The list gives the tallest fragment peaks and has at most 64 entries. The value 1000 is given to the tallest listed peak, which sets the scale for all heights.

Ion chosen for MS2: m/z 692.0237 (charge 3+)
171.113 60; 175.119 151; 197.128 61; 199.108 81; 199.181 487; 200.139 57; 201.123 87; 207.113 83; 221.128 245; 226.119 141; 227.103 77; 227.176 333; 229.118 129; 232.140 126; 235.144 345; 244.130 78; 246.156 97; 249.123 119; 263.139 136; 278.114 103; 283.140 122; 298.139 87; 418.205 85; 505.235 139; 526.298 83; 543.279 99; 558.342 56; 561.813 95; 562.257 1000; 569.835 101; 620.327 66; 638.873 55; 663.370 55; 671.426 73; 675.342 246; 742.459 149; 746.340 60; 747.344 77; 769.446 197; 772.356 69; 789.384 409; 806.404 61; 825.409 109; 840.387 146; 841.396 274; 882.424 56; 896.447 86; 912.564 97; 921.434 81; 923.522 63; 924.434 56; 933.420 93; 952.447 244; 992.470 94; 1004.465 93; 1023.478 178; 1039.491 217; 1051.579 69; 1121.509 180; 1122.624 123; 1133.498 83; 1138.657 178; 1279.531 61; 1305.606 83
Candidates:
  LLLDKGEPGQAYNIGSGEGR - very strong, 99%
Formula: C89H144N26O31; Matched intensity: 55%; Bonds covered: 13 of 19; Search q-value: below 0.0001; Protein match: GDP-4-dehydro-6-deoxy-D-mannose reductase (rmd, Q1D1J5); Position in protein: 221-240; Species: Myxococcus xanthus; Order not shown by the fragments: L3-K5, G6-E7, P8-G9, G17-E18
Matched peaks: 171.113 -> int(IG) | 175.119 -> y1 | 199.108 -> int(EP-CO) | 199.181 -> a2 | 201.123 -> int(LD-CO) | 227.103 -> int(EP) | 227.176 -> b2 | 229.118 -> int(LD) | 232.140 -> y2 | 244.130 -> int(DK) | 278.114 -> int(YN) | 283.140 -> int(PGQ) | 418.205 -> y4 | 505.235 -> y5 | 526.298 -> b10^2 | 561.813 -> b11^2 | 562.257 -> y6 | 675.342 -> y7 | 746.340 -> y15^2 | 769.446 -> b7 | 772.356 -> y8-NH3 | 789.384 -> y8 | 923.522 -> b9 | 952.447 -> y9 | 1023.478 -> y10 | 1051.579 -> b10 | 1122.624 -> b11 | 1305.606 -> y13

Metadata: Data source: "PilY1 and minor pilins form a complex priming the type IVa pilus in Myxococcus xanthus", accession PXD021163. Sample from Myxococcus xanthus DK 1622. Conditions of this sample: strain: DK1622 derivative. The protease here was trypsin. The instrument used was Q Exactive.